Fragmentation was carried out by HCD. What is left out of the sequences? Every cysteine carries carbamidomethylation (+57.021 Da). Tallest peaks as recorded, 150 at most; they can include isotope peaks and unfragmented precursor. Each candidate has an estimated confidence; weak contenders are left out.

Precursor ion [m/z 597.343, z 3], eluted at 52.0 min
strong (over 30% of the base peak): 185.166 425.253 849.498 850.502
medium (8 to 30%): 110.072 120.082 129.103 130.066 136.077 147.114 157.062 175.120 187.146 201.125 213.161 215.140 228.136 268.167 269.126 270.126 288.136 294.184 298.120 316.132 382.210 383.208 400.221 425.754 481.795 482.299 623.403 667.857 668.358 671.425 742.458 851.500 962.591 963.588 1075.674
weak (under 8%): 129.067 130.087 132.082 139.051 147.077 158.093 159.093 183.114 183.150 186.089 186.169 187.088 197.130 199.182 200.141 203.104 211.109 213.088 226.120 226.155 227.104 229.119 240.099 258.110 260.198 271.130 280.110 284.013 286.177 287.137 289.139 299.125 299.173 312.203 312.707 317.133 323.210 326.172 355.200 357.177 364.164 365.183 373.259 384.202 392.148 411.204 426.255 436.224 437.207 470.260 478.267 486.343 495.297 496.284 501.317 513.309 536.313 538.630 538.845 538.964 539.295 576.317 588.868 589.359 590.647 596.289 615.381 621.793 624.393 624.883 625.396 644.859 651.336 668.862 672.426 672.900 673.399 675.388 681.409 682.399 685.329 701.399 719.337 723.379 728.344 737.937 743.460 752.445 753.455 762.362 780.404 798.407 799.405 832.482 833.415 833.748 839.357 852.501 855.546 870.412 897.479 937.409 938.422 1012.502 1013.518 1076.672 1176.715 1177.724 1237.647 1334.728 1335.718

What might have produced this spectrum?
EWINATLLPEHIVVR
How sure: 99%
Could also be: none

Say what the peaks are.
m/z 110.072: immonium H
m/z 158.093: y1-NH3
m/z 159.093: immonium W
m/z 175.120: y1
m/z 268.167: int. ATL-H2O
m/z 269.126: int. NAT-H2O
m/z 286.177: int. ATL
m/z 287.137: int. NAT
m/z 288.136: a2
m/z 289.139: a2 isotope
m/z 298.120: b2-H2O
m/z 299.125: b2-H2O isotope
m/z 299.173: int. INA
m/z 312.203: y5++
m/z 312.707: y5++ isotope
m/z 316.132: b2
m/z 317.133: b2 isotope
m/z 364.164: int. PEH
m/z 373.259: y3
m/z 400.221: int. INAT
m/z 411.204: b3-H2O
m/z 425.253: y7++
m/z 425.754: y7++ isotope
m/z 426.255: y7++ 2nd isotope
m/z 481.795: y8++
m/z 482.299: y8++ isotope
m/z 486.343: y4
m/z 576.317: int. PEHIV
m/z 588.868: y10++
m/z 615.381: y11-H2O++
m/z 623.403: y5
m/z 675.388: int. PEHIVV
m/z 681.409: y12++
m/z 737.937: y13++
m/z 752.445: y6
m/z 753.455: y6 isotope
m/z 832.482: y7-NH3
m/z 849.498: y7
m/z 850.502: y7 isotope
m/z 851.500: y7 2nd isotope
m/z 852.501: y7 3rd isotope
m/z 962.591: y8
m/z 963.588: y8 isotope
m/z 1075.674: y9
m/z 1076.672: y9 isotope
m/z 1176.715: y10
m/z 1177.724: y10 isotope